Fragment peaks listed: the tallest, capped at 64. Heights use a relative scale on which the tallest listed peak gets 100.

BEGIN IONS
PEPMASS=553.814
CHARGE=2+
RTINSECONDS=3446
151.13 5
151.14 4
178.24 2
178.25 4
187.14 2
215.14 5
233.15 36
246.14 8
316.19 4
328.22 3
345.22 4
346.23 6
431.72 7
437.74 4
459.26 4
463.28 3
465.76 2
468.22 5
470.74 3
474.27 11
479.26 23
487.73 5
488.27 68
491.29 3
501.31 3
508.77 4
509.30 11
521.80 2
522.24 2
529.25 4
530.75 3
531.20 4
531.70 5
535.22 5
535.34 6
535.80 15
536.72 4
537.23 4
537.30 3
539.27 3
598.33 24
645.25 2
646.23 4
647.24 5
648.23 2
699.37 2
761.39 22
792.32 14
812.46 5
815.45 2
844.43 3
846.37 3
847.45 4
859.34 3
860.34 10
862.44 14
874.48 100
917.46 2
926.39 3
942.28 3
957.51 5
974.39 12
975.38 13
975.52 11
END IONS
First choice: VRNDIYITL (prob. 99%)
Calculated mass: 1105.6132 Da; Share of listed intensity explained: 57%; Taxon: Homo sapiens; Precursor neutral mass: 1105.613 Da; Order not fixed by the main ion series: V1-I5
Peak assignments: 874.48 is b7 | 488.27 is b8^2 | 233.15 is y2 | 598.33 is b5 | 479.26 is b8-H2O^2 | 761.39 is b6 | 975.52 is b8 | 509.30 is y4 | 346.23 is y3 | 468.22 is b4-NH3 | 215.14 is y2-H2O | 957.51 is b8-H2O | 437.74 is b7^2 | 328.22 is y3-H2O | 491.29 is y4-H2O

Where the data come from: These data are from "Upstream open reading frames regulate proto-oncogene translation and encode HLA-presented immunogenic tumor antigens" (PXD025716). The analysed material came from Homo sapiens. The sample: material: CD34-enriched hematopoietic progenitor cells from mobilized blood; clinical group: benign (no hematological malignancy); extract: HLA class I peptides (W6/32 immunoaffinity); method: nano-LC-MS/MS, Orbitrap Fusion Lumos, CID, positive. Which protease was used? None; the peptides were measured undigested. Ions fragmented via CID.